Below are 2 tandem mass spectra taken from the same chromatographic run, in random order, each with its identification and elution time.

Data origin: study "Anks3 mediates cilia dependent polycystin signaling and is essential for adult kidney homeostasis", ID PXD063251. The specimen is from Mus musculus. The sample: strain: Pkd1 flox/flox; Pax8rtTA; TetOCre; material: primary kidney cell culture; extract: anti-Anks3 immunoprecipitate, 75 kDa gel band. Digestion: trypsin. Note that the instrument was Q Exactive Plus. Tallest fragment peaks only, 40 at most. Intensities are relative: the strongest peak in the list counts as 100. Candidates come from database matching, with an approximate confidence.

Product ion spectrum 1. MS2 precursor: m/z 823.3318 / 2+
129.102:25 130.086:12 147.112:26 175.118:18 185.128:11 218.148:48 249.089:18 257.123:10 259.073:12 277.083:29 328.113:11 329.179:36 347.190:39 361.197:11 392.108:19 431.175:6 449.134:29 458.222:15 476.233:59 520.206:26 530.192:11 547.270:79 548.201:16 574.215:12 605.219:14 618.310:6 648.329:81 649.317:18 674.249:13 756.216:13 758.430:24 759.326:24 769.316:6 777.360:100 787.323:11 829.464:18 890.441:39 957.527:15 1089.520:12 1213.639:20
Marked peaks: [(147.11, "y1 +K"), (218.15, "y2 +A"), (347.19, "y3 +E"), (476.23, "y4 +E"), (547.27, "y5 +A"), (777.36, "y7 +ET"), (890.44, "y8 +L"), (277.08, "b2 +M(ox)E"), (392.11, "b3 +D"), (449.13, "b4 +G"), (548.20, "b5 +V"), (605.22, "b6 +G"), (756.22, "b7 +C(triox)"), (129.10, "y1-H2O"), (130.09, "y1-NH3"), (329.18, "y3-H2O"), (458.22, "y4-H2O"), (259.07, "b2-H2O"), (328.11, "b3-CH4SO"), (530.19, "b5-H2O"), (249.09, "a2"), (520.21, "a5"), (431.18, "internal ETAE")]
Likeliest peptide: M(ox)EDGVGC(triox)LETAEEAK (0.90)
RT (min): 73.3

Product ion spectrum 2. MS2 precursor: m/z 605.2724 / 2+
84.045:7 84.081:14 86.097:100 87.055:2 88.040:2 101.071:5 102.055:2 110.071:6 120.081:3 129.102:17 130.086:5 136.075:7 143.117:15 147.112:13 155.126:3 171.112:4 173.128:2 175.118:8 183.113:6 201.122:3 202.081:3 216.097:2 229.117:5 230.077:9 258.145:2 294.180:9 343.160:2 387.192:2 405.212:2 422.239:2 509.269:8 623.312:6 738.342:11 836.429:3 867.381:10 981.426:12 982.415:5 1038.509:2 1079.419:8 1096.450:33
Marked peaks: [(147.11, "y1 +K"), (294.18, "y2 +F"), (422.24, "y3 +Q"), (509.27, "y4 +S"), (623.31, "y5 +N"), (738.34, "y6 +D"), (867.38, "y7 +E"), (981.43, "y8 +N"), (1096.45, "y9 +N(deam)"), (229.12, "b2 +IN(deam)"), (343.16, "b3 +N"), (129.10, "y1-H2O"), (130.09, "y1-NH3"), (405.21, "y3-NH3"), (1079.42, "y9-NH3"), (201.12, "a2"), (202.08, "internal NS"), (216.10, "internal SQ"), (230.08, "internal N(deam)N"), (84.05, "imm(E-H2O)"), (84.08, "imm(K-NH3)"), (86.10, "imm(L/I)"), (87.06, "imm(N)"), (88.04, "imm(D)"), (101.07, "imm(Q)"), (102.06, "imm(E)"), (120.08, "imm(F)")]
Likeliest peptide: IN(deam)NEDNSQFK (0.98)
RT (min): 35.1